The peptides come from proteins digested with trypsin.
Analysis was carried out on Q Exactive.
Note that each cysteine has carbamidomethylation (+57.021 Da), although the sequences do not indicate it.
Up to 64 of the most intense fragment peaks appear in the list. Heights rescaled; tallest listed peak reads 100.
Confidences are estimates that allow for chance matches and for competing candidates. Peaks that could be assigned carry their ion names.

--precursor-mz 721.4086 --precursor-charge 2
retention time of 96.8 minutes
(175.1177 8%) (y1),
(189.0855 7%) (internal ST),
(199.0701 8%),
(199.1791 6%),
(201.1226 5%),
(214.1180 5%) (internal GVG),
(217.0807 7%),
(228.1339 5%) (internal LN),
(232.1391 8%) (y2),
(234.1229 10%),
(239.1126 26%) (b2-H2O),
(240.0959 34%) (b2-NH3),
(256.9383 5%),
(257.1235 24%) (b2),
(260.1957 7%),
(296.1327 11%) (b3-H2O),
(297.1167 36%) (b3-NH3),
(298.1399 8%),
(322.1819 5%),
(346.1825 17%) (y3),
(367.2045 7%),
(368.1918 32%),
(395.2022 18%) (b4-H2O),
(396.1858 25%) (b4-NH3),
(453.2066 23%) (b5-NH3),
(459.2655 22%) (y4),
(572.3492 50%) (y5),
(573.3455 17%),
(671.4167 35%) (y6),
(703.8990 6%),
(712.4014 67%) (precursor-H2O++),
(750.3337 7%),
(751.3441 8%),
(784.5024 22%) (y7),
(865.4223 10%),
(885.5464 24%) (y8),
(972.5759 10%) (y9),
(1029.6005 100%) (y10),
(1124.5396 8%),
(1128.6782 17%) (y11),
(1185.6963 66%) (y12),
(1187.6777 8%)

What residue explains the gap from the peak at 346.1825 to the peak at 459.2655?
The two peaks differ by 113.0830; this matches leucine or isoleucine (L/I), residue mass 113.0841.

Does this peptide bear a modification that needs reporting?
No, none.

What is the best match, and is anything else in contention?
QQGVGSTLVLLNGR 99%

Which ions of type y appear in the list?
y1, y2, y3, y4, y5, y6, y7, y8, y9, y10, y11 and y12.